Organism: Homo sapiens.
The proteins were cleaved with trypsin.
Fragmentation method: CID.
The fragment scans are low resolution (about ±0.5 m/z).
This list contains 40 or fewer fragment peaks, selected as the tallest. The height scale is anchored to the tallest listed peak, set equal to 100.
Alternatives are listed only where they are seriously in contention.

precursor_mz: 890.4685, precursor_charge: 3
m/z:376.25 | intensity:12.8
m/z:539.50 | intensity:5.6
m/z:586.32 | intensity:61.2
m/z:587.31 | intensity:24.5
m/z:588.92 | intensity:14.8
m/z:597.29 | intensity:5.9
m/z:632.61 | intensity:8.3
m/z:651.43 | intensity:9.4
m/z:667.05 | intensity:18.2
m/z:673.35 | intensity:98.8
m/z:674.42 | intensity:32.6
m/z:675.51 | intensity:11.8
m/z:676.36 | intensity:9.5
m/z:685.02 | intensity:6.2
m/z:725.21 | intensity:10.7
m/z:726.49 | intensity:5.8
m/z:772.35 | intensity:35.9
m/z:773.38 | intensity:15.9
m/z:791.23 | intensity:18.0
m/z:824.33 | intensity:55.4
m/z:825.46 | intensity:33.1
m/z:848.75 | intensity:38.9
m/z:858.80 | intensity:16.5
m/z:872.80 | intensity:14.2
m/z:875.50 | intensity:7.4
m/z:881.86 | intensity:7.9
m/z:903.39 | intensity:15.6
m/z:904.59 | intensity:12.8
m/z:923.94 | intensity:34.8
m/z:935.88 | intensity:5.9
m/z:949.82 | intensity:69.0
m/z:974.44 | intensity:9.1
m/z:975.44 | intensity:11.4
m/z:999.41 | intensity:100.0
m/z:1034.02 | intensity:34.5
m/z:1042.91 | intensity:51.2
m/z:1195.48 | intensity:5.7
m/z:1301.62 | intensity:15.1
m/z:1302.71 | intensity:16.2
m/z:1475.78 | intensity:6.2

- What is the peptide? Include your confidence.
  (tmt)-TEHQVPSSVSSPDDAMVSPLK(tmt)
ID confidence: 0.99

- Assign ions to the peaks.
  b17++ 999.41; y4 673.35; b16++ 949.82; y3 586.32; b5 824.33; b18++ 1042.91; b14++ 848.75; y5 772.35; y16++ 923.94; b5 isotope 825.46; y4 isotope 674.42; y3 isotope 587.31; b13++ 791.23; y5 isotope 773.38; y6 or b6-H2O 903.39; y10 1301.62; b9-H2O++ 588.92; y1 376.25; b4 725.21; y10++ 651.43; y7 974.44; y12 1475.78; b11++ 685.02; b3 597.29

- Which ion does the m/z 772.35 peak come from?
  Peak m/z 772.35 -> y5: the last 5 residues (VSPLK), charge 1+.

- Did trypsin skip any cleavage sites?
  No missed cleavages.

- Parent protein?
  Cordon-bleu protein-like 1 (COBLL1, Q53SF7), residues 804 to 824.

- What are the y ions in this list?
  y1, y3, y4, y5, y7, y10, y12 and y16.